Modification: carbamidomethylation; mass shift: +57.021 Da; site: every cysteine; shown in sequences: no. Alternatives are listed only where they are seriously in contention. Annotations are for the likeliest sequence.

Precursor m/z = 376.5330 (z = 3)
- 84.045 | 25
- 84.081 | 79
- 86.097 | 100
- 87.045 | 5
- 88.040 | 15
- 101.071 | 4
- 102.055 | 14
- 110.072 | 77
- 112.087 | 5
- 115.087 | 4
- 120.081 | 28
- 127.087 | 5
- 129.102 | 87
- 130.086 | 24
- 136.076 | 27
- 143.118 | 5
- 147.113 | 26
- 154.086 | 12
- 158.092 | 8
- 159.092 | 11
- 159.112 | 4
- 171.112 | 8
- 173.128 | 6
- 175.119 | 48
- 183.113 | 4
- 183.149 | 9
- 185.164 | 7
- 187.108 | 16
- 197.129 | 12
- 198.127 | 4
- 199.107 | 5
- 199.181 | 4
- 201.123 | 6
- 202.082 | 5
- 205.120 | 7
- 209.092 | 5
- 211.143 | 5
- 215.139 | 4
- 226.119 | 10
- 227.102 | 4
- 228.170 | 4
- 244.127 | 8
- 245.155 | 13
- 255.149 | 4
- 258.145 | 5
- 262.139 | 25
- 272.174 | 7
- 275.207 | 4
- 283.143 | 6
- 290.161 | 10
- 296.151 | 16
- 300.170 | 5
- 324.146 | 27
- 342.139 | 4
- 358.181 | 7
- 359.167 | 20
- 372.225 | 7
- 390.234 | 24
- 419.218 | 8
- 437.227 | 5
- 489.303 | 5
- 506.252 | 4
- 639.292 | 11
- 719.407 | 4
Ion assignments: 147.113 is y1; 262.139 is y2; 390.234 is y3; 489.303 is y4; 245.155 is y4(2+); 324.146 is b2; 437.227 is b3; 639.292 is b5; 129.102 is y1-18; 130.086 is y1-17; 244.127 is y2-18; 372.225 is y3-18; 187.108 is y3-17(2+); 419.218 is b3-18; 506.252 is b4-18; 296.151 is a2; 173.128 is int(LS-28); 183.113 is int(LS-18); 201.123 is int(LS); 228.170 is int(VK); 272.174 is int(WL-28); 300.170 is int(WL); 84.081 is K-17 immonium; 86.097 is L/I immonium; 88.040 is D immonium; 110.072 is H immonium; 159.092 is W immonium
Best candidate: HWLSDVKDK - very strong, 99%
Modifications: none
Formula: C51H78N14O15
Theoretical neutral mass: 1126.5771 Da
Mass error: +0.1 ppm
Matched intensity: 64%
Backbone bonds with an ion: 6 of 8
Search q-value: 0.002
Species: Homo sapiens
Neutral mass: 1126.577 Da
Stretches of unproven order: H1-W2, S4-D5

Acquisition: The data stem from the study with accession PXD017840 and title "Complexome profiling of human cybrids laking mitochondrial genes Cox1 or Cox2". Sample from Homo sapiens. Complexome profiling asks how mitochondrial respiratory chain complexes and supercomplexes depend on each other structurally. Conditions of this sample: run type: fraction series; strain: 143B osteosarcoma-derived cybrid; genotype: lacking mitochondrial MT-CO2 (Cox2); extract: blue-native gel slice, in-gel tryptic digest; fraction: 36. Cleaved with trypsin. Measured on Q Exactive (HCD).